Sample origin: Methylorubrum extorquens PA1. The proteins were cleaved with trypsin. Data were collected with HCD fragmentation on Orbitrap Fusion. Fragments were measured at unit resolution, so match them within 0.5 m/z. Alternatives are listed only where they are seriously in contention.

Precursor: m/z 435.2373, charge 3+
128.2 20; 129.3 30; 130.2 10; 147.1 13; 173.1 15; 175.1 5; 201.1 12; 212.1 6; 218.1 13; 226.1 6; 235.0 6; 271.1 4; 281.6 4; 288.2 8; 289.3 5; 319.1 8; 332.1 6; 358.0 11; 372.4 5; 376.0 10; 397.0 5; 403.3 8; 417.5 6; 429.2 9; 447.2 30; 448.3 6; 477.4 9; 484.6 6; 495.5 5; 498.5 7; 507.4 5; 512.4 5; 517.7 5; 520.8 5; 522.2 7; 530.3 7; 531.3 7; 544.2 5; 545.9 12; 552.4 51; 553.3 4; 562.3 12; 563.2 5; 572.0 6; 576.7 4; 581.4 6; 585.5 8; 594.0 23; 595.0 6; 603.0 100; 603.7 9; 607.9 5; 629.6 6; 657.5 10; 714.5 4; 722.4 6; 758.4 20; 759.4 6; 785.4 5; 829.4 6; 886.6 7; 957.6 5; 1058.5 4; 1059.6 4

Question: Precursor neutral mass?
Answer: Computed: 1302.690 Da. Method: (m/z − 1.00728) × 3.

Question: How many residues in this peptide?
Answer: 13 residues long.

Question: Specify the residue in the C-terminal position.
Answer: K, lysine.

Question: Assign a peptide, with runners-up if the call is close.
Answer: VTNRTGLDAGTAK
Reliability: secure

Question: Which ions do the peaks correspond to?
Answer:
mz,ion
147.1,y1
173.1,a2
201.1,b2
218.1,y2
281.6,y6++
319.1,y3
447.2,y5
448.3,y5 iso1
552.4,y11++
562.3,y6
563.2,y6 iso1
594.0,y12-H2O++
603.0,y12++

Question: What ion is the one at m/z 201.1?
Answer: m/z 201.1 represents b2, namely the first 2 residues (VT), charge 1+.

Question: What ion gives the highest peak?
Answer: Peak at m/z 603.0, assigned y12++: the last 12 residues (TNRTGLDAGTAK), charge 2+.

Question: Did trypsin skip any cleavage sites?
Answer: Missed cleavages: 1; C-terminal to R4.